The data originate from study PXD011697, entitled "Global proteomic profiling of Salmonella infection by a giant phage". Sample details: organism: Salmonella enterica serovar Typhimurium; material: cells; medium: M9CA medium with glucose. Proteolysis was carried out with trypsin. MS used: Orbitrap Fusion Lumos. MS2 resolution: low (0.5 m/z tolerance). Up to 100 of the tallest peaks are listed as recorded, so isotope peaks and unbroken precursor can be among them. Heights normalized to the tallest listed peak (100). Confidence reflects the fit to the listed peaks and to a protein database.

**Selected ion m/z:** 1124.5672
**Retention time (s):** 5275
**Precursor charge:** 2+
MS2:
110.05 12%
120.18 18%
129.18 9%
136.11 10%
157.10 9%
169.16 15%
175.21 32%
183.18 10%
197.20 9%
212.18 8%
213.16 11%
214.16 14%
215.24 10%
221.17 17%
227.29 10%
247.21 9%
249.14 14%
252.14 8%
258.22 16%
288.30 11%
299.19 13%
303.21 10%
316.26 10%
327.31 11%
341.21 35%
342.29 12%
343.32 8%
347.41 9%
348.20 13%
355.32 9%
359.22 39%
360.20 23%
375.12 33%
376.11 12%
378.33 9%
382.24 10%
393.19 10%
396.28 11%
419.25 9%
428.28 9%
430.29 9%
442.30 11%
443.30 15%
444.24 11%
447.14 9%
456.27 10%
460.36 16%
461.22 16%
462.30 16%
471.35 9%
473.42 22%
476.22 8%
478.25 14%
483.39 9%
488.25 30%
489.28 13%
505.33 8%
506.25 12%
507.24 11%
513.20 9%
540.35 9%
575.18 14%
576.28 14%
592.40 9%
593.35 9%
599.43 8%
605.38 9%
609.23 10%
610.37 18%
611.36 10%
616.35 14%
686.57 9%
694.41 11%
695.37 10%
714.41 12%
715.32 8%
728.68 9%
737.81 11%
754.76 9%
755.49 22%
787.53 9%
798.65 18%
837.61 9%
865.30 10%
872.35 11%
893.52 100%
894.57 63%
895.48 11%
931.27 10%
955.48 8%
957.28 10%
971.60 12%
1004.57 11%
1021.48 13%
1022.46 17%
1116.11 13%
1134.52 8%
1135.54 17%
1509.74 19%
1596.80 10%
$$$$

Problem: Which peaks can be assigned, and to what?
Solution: H immonium (110.05); F immonium (120.18); Y immonium (136.11); y1 (175.21); b3 (258.22); y2 (288.30); b4-H2O or y3-H2O (341.21); b4 or y3 (359.22); y4-NH3 (456.27); y4 (473.42); a5 (478.25); b5-H2O (488.25); b5-H2O iso1 (489.28); b5 (506.25); y5-H2O (592.40); y5-NH3 (593.35); y5 (610.37); y13 2+ (798.65); y7 (893.52); y7 iso1 (894.57); y8-NH3 (1004.57); y8 (1021.48); y9 (1134.52)

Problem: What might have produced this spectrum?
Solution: SGITFFSPNYLQPWHNALR
Confidence in the match: 0.99

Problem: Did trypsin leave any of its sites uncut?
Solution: No.